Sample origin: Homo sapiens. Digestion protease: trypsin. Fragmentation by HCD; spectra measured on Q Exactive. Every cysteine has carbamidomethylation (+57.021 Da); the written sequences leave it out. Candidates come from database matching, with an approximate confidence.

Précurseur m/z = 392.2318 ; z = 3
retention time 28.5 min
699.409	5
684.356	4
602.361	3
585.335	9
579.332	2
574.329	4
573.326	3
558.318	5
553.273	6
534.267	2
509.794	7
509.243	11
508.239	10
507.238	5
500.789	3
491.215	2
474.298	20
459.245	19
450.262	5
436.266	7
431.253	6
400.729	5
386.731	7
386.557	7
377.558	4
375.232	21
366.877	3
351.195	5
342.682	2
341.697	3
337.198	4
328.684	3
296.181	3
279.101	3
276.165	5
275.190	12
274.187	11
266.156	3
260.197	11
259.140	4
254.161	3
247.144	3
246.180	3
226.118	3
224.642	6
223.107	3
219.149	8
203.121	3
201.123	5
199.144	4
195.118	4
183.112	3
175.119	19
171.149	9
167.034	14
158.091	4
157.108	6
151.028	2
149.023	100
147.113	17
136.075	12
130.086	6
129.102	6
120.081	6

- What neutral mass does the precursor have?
  Neutral mass = 3 × (m/z − 1.00728) = 1173.674 Da.

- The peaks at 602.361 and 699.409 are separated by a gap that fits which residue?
  The distance between the peaks is 97.048, which fits the residue mass of proline (P), 97.053.

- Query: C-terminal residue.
  It is arginine (R).

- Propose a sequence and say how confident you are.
  RRYPQVVTR [secure, 99%]

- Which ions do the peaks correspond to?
  - y1, 175.119
- y2, 276.165
- y3, 375.232
- y4, 474.298
- y5, 602.361
- y6, 699.409
- y8++, 509.794
- b2++, 157.108
- b4, 573.326
- b5++, 351.195
- b6++, 400.729
- b7++, 450.262
- b8++, 500.789
- y1-NH3, 158.091
- y2-NH3, 259.140
- y5-NH3, 585.335
- y6-NH3++, 341.697
- b2-NH3, 296.181
- b3-NH3, 459.245
- b5-NH3, 684.356
- b5-NH3++, 342.682
- p-NH3+++, 386.557
- imm. Y, 136.075

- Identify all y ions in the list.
  y1, y2, y3, y4, y5, y6 and y8.

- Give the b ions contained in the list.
  b2, b4, b5, b6, b7 and b8.

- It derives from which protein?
  Patatin-like phospholipase domain-containing protein 6 (PNPLA6, Q8IY17), residues 733 to 741 (other genes whose proteins hold it: 1).